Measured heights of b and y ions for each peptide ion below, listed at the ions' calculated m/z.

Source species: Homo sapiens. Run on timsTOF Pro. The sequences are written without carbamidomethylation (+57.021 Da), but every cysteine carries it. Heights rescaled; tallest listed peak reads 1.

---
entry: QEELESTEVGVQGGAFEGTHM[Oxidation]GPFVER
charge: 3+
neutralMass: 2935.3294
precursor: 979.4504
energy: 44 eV
peak_mz: [258.108, 387.151, 403.230, 500.235, 573.772, 629.278, 647.351, 804.367, 851.408, 946.400, 946.441, 995.976, 1045.468, 1060.497, 1111.021, 1146.536, 1154.537, 1219.058, 1275.579, 1275.600, 1340.121]
RelativeIntensity: [0.737, 0.473, 0.586, 0.616, 0.519, 0.684, 0.308, 0.707, 0.541, 0.436, 0.947, 0.759, 0.158, 0.564, 0.669, 0.316, 0.556, 0.421, 0.165, 1.000, 0.632]
label: ["b2", "b3", "y3", "b4", "y10++", "b5", "y5", "y15++", "y7", "b8", "y18++", "y19++", "b9", "y20++", "y21++", "y10", "y22++", "y23++", "y11", "y24++", "y25++"]

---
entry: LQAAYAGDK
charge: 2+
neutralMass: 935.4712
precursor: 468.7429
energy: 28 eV
peak_mz: [313.187, 319.161, 390.198, 553.262, 624.299, 695.336, 823.394]
RelativeIntensity: [0.216, 0.187, 1.000, 0.219, 0.475, 0.858, 0.353]
label: ["b3", "y3", "y4", "y5", "y6", "y7", "y8"]

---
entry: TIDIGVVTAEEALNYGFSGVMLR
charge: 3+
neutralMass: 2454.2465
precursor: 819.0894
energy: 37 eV
peak_mz: [288.203, 330.166, 419.243, 443.250, 500.271, 518.312, 575.333, 599.340, 662.365, 664.345, 698.408, 793.388, 799.456, 809.434, 866.455, 870.493, 879.430, 999.536, 1007.009, 1029.519, 1128.578, 1143.562, 1199.615, 1256.646, 1312.699, 1327.683]
RelativeIntensity: [0.531, 0.332, 0.332, 0.251, 0.412, 0.446, 0.346, 0.602, 0.716, 0.370, 0.265, 0.583, 0.422, 0.327, 1.000, 0.469, 0.289, 0.237, 0.559, 0.313, 0.370, 0.351, 0.047, 0.133, 0.123, 0.502]
label: ["y2", "b3", "y3", "b4", "b5", "y4", "y5", "b6", "y6", "y12++", "b7", "y14++", "b8", "y7", "y8", "b9", "y16++", "b10", "y19++", "y9", "b11", "y10", "b12", "y11", "b13", "y12"]

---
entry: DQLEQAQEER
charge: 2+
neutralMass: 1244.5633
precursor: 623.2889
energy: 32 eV
peak_mz: [244.093, 357.177, 433.204, 486.219, 561.263, 632.300, 685.315, 760.358, 889.401, 1002.485]
RelativeIntensity: [1.000, 0.395, 0.624, 0.417, 0.493, 0.265, 0.197, 0.758, 0.690, 0.471]
label: ["b2", "b3", "y3", "b4", "y4", "y5", "b6", "y6", "y7", "y8"]